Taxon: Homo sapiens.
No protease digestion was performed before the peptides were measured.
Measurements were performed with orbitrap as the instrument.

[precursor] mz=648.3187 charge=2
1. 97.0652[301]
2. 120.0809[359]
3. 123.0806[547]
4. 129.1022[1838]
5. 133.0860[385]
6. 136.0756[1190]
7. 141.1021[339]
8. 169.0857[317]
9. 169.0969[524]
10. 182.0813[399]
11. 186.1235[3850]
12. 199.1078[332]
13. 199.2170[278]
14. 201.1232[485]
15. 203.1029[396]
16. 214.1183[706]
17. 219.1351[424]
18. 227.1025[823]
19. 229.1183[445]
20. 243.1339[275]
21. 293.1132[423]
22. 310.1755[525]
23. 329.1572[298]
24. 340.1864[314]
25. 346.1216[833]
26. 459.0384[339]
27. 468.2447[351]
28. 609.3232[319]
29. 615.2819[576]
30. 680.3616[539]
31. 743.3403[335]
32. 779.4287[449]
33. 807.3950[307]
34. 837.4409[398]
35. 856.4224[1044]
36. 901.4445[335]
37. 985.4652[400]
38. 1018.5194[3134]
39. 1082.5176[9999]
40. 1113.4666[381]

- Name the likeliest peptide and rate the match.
  NVPELQSAM[Oxidation]KY
Assignment confidence: very high

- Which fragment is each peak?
  imm(Y) 136.08, y1 182.08, a2 186.12, PE-28 internal 199.11, b2 214.12, PE internal 227.10, EL internal 243.13, y2 310.18, PEL internal 340.19, PELQ internal 468.24, y5 615.28, y6 743.34, y7 856.42, y8 985.47, y9-64 1018.52, y9 1082.52

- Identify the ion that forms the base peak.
  It is y9 at m/z 1082.5176: the last 9 residues (PELQSAMKY), charge 1+.

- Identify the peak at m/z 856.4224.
  m/z 856.4224 represents y7, namely the last 7 residues (LQSAMKY), charge 1+.